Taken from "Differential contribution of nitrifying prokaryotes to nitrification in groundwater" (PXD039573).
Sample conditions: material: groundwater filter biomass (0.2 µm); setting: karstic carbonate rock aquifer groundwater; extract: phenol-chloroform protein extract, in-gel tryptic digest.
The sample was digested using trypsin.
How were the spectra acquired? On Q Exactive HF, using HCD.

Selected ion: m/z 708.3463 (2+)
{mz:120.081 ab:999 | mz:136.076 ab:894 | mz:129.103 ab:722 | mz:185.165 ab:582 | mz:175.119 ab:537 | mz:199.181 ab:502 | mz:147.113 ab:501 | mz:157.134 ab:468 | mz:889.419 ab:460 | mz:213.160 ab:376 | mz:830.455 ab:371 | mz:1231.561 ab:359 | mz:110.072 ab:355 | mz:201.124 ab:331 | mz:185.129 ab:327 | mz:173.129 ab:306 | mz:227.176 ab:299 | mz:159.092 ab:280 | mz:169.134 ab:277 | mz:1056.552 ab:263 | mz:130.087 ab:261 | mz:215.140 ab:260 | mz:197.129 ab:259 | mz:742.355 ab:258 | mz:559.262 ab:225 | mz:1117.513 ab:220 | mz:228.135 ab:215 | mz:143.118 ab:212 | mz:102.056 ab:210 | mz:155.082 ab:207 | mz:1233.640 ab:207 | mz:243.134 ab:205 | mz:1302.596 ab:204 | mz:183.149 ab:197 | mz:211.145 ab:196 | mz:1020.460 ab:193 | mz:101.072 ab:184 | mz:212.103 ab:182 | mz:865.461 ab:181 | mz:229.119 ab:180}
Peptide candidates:
- IAGGPMFEQYFR 0.99
Calculated monoisotopic mass: 1414.6704 Da; Matched intensity: 42%; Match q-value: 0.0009; Precursor neutral mass: 1414.678 Da; Order not fixed by the main ion series: E8-F11
Labelled peaks: {"F immonium": 120.081, "Y immonium": 136.076, "y1+": 175.119, "a2+": 157.134, "y6+": 889.419, "y10+": 1231.561, "b2+": 185.129, "y5+": 742.355, "y8++": 559.262, "y8+": 1117.513, "E immonium": 102.056, "y11+": 1302.596, "y7+": 1020.460, "Q immonium": 101.072, "GGP internal": 212.103}